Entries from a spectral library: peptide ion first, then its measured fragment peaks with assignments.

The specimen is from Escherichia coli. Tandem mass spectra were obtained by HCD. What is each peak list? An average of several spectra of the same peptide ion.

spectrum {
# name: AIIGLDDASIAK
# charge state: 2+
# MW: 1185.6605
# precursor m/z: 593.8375
84.045 ... 3
84.081 ... 5 [imm(K-NH3)]
86.097 ... 100 [imm(L/I)]
97.423 ... 2
98.830 ... 3
101.071 ... 4
102.055 ... 3
104.053 ... 7
110.072 ... 7
120.081 ... 10
129.102 ... 14 [y1-H2O]
130.086 ... 3 [y1-NH3]
136.076 ... 6
143.118 ... 5
147.113 ... 6 [y1]
157.133 ... 65 [a2]
159.092 ... 2
173.092 ... 2
175.119 ... 7
185.128 ... 43 [b2]
187.144 ... 2
197.128 ... 2
199.180 ... 5
200.139 ... 2 [y2-H2O]
201.123 ... 3 [y2-NH3]
206.100 ... 2
215.139 ... 2
218.150 ... 6 [y2]
242.150 ... 4
251.121 ... 7
253.191 ... 2
254.150 ... 2
288.202 ... 4
298.213 ... 3 [b3]
331.234 ... 4 [y3]
355.070 ... 8
355.234 ... 5 [b4]
399.224 ... 2 [int(IGLD)]
418.266 ... 7 [y4]
447.236 ... 2
472.203 ... 2
484.204 ... 3
489.303 ... 8 [y5]
501.776 ... 4 [y10(2+)]
541.226 ... 2
550.263 ... 3
559.237 ... 3
604.330 ... 8 [y6]
614.317 ... 4
626.433 ... 3
654.309 ... 4
670.855 ... 3
676.360 ... 3
719.355 ... 19 [y7]
730.406 ... 2
761.452 ... 2
792.408 ... 2
832.440 ... 12 [y8]
889.461 ... 60 [y9]
906.436 ... 3
907.429 ... 5
915.487 ... 3
1002.546 ... 28 [y10]
1054.502 ... 2
}
Conf.: 99%

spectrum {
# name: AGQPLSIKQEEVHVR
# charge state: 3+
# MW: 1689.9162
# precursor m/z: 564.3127
101.071 ... 83 [a2]
102.055 ... 9 [imm(E)]
110.072 ... 19 [imm(H)]
120.081 ... 17
129.066 ... 37 [b2]
129.102 ... 61
130.086 ... 14
133.061 ... 6
134.994 ... 14
136.076 ... 25
143.118 ... 9
146.092 ... 20
147.113 ... 22
158.093 ... 5 [y1-NH3]
169.097 ... 5
169.133 ... 7
171.113 ... 9
173.129 ... 9
175.119 ... 32 [y1]
178.053 ... 5
183.150 ... 22 [int(PL-CO)]
186.087 ... 18 [int(GQ)]
197.129 ... 7
199.181 ... 6
210.026 ... 5
211.144 ... 15 [int(PL)]
225.123 ... 5
226.120 ... 4 [int(QP)]
229.129 ... 9 [a3]
240.098 ... 5 [b3-NH3]
249.160 ... 7
257.125 ... 19 [b3]
274.188 ... 7 [y2]
280.166 ... 9 [int(PLS-H2O)]
298.176 ... 18 [int(PLS)]
383.266 ... 5
393.250 ... 9
411.249 ... 17 [y3]
425.733 ... 8
478.940 ... 20 [y12(3+)]
504.277 ... 5
510.318 ... 11 [y4]
512.780 ... 18 [y8(2+)]
515.623 ... 11
515.954 ... 17
546.293 ... 9
555.788 ... 7
569.324 ... 7 [y9(2+)]
605.340 ... 8
612.838 ... 30 [y10(2+)]
639.358 ... 11 [y5]
669.382 ... 16 [y11(2+)]
708.903 ... 6 [y12-H2O(2+)]
709.399 ... 11
717.908 ... 100 [y12(2+)]
725.927 ... 7
745.359 ... 6
768.399 ... 18 [y6]
773.420 ... 7 [y13-NH3(2+)]
879.436 ... 5 [y7-NH3]
896.458 ... 31 [y7]
1024.555 ... 24 [y8]
1137.637 ... 5 [y9]
1224.671 ... 8 [y10]
}
Conf.: 99%

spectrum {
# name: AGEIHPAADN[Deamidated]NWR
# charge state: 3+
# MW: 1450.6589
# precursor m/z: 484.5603
101.071 ... 15 [a2]
102.055 ... 23 [imm(E)]
104.053 ... 8
110.071 ... 63 [imm(H)]
112.039 ... 18
120.081 ... 12
129.066 ... 20 [b2]
129.102 ... 26
130.050 ... 21
130.086 ... 9
132.077 ... 8
133.061 ... 10
136.076 ... 22
147.113 ... 16
157.133 ... 18
159.076 ... 5
159.091 ... 7 [imm(W)]
166.061 ... 7
173.092 ... 6
175.119 ... 25 [y1]
185.165 ... 9
195.088 ... 5
201.087 ... 6
223.107 ... 11
223.155 ... 8
226.082 ... 26
235.119 ... 9
243.109 ... 16
244.092 ... 25
251.150 ... 12
258.108 ... 9 [b3]
261.119 ... 12
276.166 ... 100
328.128 ... 9
355.121 ... 5
372.154 ... 6
380.192 ... 6 [int(EIH)]
391.194 ... 7
401.676 ... 7
402.173 ... 8
409.219 ... 9
437.213 ... 13 [int(GEIH)]
439.156 ... 5
448.214 ... 62
466.233 ... 5
472.714 ... 6 [y8(2+)]
475.242 ... 20 [y3]
509.292 ... 7
532.239 ... 8 [y9-H2O(2+)]
541.244 ... 9 [y9(2+)]
582.269 ... 5
590.266 ... 14 [y4]
595.282 ... 71
638.333 ... 6
690.818 ... 13 [y12(2+)]
705.299 ... 5 [y5]
706.313 ... 11
709.369 ... 11
718.363 ... 7
723.347 ... 13
776.330 ... 6 [y6]
782.367 ... 14
847.367 ... 6 [y7]
944.421 ... 54 [y8]
}
Conf.: 98%

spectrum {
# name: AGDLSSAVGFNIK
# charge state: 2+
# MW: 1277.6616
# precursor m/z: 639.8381
101.072 ... 6 [a2]
104.053 ... 6
110.072 ... 8
115.087 ... 6
116.071 ... 6
120.081 ... 21 [imm(F)]
129.066 ... 10 [b2]
129.103 ... 15 [y1-H2O]
136.076 ... 9
143.118 ... 45
147.077 ... 7
147.113 ... 11 [y1]
171.113 ... 27
175.119 ... 8
183.150 ... 7
197.128 ... 7
200.139 ... 11
201.124 ... 13
211.145 ... 8
214.119 ... 22
215.139 ... 31
226.119 ... 87
229.155 ... 10
234.124 ... 30
243.135 ... 6
244.093 ... 56 [b3]
244.129 ... 12
245.129 ... 7
249.124 ... 6
260.196 ... 8 [y2]
261.157 ... 7
262.119 ... 15
285.156 ... 40
313.188 ... 52
314.172 ... 14
319.140 ... 7 [int(GFN)]
329.182 ... 12
339.203 ... 46 [y6(2+)]
353.219 ... 6
374.241 ... 9 [y3]
381.213 ... 7
383.230 ... 6
387.203 ... 7
404.229 ... 12
410.239 ... 11
413.241 ... 6
426.271 ... 6
432.224 ... 13 [int(GFNI)]
439.255 ... 7
456.282 ... 72
500.288 ... 7
523.323 ... 7
537.243 ... 14
578.331 ... 20 [y5]
623.266 ... 6
664.252 ... 16
677.400 ... 13 [y6]
735.291 ... 100
748.437 ... 10 [y7]
835.468 ... 21 [y8]
848.376 ... 64
922.501 ... 28 [y9]
995.444 ... 24
1109.487 ... 13
}
Conf.: 99%

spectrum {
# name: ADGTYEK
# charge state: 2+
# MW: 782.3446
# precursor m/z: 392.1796
101.107 ... 2 [imm(K)]
102.055 ... 2 [imm(E)]
104.053 ... 6
110.071 ... 13
112.087 ... 3
115.087 ... 5
120.081 ... 8
128.082 ... 28
129.102 ... 48 [y1-H2O]
130.050 ... 3
130.087 ... 48 [y1-NH3]
136.076 ... 44 [imm(Y)]
141.066 ... 25
147.113 ... 100 [y1]
149.024 ... 12
156.077 ... 5
157.098 ... 3
158.092 ... 2
159.077 ... 18 [a2]
169.134 ... 37
175.119 ... 11
187.072 ... 10 [b2]
195.089 ... 4
215.139 ... 3
216.143 ... 4
217.098 ... 2
217.137 ... 80
219.116 ... 5
226.119 ... 3
227.103 ... 3
228.098 ... 4
230.150 ... 3
237.123 ... 4
240.134 ... 5
244.131 ... 6
245.095 ... 2
245.132 ... 11
247.110 ... 2
248.161 ... 6
256.093 ... 6 [int(DGT-H2O)]
258.145 ... 16 [y2-H2O]
259.093 ... 3
260.096 ... 5
260.143 ... 8
265.118 ... 7
274.104 ... 8 [int(DGT)]
276.156 ... 13 [y2]
278.154 ... 81
284.172 ... 2
293.113 ... 6
304.130 ... 8
327.208 ... 3
349.221 ... 5
373.186 ... 22
419.158 ... 3
439.219 ... 12 [y3]
491.231 ... 5
508.252 ... 24
536.246 ... 19
540.266 ... 4 [y4]
579.277 ... 3 [y5-H2O]
597.289 ... 12 [y5]
694.307 ... 5 [y6-H2O]
712.314 ... 8 [y6]
}
Conf.: 99%